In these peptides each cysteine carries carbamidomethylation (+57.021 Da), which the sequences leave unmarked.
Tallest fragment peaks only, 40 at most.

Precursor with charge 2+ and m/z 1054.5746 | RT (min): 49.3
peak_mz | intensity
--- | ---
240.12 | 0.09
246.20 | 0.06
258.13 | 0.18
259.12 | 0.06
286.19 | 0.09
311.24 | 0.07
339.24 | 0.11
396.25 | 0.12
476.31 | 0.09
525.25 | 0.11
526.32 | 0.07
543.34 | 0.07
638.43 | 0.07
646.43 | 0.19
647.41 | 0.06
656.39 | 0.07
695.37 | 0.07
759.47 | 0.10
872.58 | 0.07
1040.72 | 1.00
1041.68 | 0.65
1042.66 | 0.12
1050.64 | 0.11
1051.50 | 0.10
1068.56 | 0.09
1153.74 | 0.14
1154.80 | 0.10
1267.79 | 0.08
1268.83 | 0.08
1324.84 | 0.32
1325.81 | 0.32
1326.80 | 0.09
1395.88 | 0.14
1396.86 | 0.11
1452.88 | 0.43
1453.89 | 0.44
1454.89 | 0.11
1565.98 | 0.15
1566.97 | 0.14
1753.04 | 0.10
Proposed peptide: EQVGELGAGNIPALLGLTEAR - very high
PTMs: none
Elemental formula: C91H154N26O31
Calculated mass: 2107.1273 Da
Error: +3.5 ppm
Bonds covered: 13 of 20
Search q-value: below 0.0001
Neutral mass: 2107.135 Da
Peak identities: b(2)-H2O+ = 240.12; y(2)+ = 246.20; b(2)+ = 258.13; b(3)-H2O+ = 339.24; b(4)-H2O+ = 396.25; y(4)+ = 476.31; b(5)-H2O+ = 525.25; b(5)+ = 543.34; b(6)-H2O+ = 638.43; y(6)+ = 646.43; y(6)+ iso1 = 647.41; b(6)+ = 656.39; b(7)-H2O+ = 695.37; y(7)+ = 759.47; y(8)+ = 872.58; y(10)+ = 1040.72; y(10)+ iso1 = 1041.68; b(11)-H2O+ = 1050.64; b(11)+ = 1068.56; y(11)+ = 1153.74; y(11)+ iso1 = 1154.80; y(12)+ = 1267.79; y(12)+ iso1 = 1268.83; y(13)+ = 1324.84; y(13)+ iso1 = 1325.81; y(14)+ = 1395.88; y(14)+ iso1 = 1396.86; y(15)+ = 1452.88; y(15)+ iso1 = 1453.89; y(16)+ = 1565.98; y(16)+ iso1 = 1566.97

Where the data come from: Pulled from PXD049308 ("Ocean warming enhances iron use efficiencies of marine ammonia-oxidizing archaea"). Taxonomy: Nitrosopumilus maritimus SCM1. Sample details: strain: SCM1; material: whole cells; medium: trace metal clean medium with 1 mM ammonia. Proteins were cut into peptides with trypsin. MS/MS acquired on Orbitrap Fusion. The fragment scans are low resolution (about ±0.5 m/z).